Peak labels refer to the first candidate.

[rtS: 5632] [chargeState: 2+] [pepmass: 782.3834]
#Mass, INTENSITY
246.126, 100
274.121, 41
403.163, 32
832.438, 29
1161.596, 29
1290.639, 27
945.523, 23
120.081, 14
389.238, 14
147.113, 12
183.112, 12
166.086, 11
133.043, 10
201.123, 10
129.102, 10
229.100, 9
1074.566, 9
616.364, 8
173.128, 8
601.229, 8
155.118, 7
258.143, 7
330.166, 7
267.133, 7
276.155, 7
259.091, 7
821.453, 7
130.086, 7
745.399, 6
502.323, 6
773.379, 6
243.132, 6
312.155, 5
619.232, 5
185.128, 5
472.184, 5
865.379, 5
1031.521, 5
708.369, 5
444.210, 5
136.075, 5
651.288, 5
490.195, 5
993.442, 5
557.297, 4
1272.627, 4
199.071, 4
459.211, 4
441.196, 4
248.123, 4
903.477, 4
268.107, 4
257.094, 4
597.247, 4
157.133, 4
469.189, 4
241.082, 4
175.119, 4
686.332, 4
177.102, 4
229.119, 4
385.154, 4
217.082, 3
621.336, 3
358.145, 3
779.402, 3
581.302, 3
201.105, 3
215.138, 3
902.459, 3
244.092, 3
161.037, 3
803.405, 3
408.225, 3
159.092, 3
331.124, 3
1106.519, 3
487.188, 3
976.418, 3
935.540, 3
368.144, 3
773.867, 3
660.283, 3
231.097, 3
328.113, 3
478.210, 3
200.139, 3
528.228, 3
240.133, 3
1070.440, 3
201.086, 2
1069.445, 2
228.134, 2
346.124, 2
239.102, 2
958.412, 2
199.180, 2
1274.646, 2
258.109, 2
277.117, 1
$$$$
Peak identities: 147.11: y(1) +K, 276.16: y(2) +E, 389.24: y(3) +L, 502.32: y(4) +I, 616.36: y(5) +N, 832.44: y(7) +SE, 945.52: y(8) +I, 1074.57: y(9) +E, 1161.60: y(10) +S, 581.30: y(10)^2+, 1290.64: y(11) +E, 274.12: b(2) +C(cam)L, 403.16: b(3) +E, 490.20: b(4) +S, 619.23: b(5) +E, 129.10: y(1)-H2O, 130.09: y(1)-NH3, 258.14: y(2)-H2O, 1272.63: y(11)-H2O, 385.15: b(3)-H2O, 472.18: b(4)-H2O, 601.23: b(5)-H2O, 133.04: a(1), 246.13: a(2), 773.38: precursor-H2O^2+, 773.87: precursor-NH3^2+, 173.13: int(IS-CO), 183.11: int(IS-H2O), 199.07: int(ES-H2O), 200.14: int(NI-CO), 201.12: int(IS), 215.14: int(LE-CO), 217.08: int(ES), 228.13: int(NI), 243.13: int(LE), 244.09: int(EN), 312.16: int(LES-H2O), 328.11: int(ESE-H2O), 330.17: int(LES), 331.12: int(SEN), 346.12: int(ESE), 444.21: int(ISEN), 459.21: int(LESE)
Best match: C(cam)LESEISENILEK
Probability correct: 99%
Error: +1.6 ppm | Explained intensity: 68% | Protein: Protein SCAF11 (SCAF11, Q99590) | Residues: 506-518 | Protein's organism: Homo sapiens | Measured neutral mass: 1562.752 Da

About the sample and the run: The sample under study is from Homo sapiens. The sample: strain: K562; treatment: none (nuclear proteome); extract: nuclear extract, FASP digest; method: label-free, SAX fractionation; fraction: SAX pH 3. Dissociation method: HCD.